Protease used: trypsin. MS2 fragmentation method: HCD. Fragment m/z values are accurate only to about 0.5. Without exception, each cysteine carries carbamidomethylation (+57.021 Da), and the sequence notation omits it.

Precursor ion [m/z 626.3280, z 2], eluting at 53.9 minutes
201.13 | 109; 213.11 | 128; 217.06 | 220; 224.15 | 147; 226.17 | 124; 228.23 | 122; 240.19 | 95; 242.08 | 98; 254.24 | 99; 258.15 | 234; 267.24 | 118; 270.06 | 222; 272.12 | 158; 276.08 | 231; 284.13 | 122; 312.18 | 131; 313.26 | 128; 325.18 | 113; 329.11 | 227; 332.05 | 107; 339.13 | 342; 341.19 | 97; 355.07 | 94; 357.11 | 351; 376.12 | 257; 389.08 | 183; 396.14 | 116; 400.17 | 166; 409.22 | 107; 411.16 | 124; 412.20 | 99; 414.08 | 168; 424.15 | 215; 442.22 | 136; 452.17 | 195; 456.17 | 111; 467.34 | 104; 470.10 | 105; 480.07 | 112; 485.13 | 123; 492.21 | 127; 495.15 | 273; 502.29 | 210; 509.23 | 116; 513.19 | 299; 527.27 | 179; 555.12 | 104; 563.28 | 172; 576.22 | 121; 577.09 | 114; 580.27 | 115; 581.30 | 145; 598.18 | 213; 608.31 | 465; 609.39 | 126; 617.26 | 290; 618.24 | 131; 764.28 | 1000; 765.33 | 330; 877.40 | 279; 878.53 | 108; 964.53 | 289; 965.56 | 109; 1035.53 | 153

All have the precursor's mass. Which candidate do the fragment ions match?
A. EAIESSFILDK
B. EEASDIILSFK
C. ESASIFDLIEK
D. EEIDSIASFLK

ESASIFDLIEK, choice C. Matches among the b and y ions: 5 for A, 0 for B, 9 for C and 1 for D.

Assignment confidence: 0.99
Annotation:
217.06,b2+
270.06,b3-H2O+
276.08,y2+
357.11,b4-H2O+
389.08,y3+
470.10,b5-H2O+
502.29,y4+
764.28,y6+
765.33,y6+ isotope
877.40,y7+
878.53,y7+ isotope
964.53,y8+
965.56,y8+ isotope
1035.53,y9+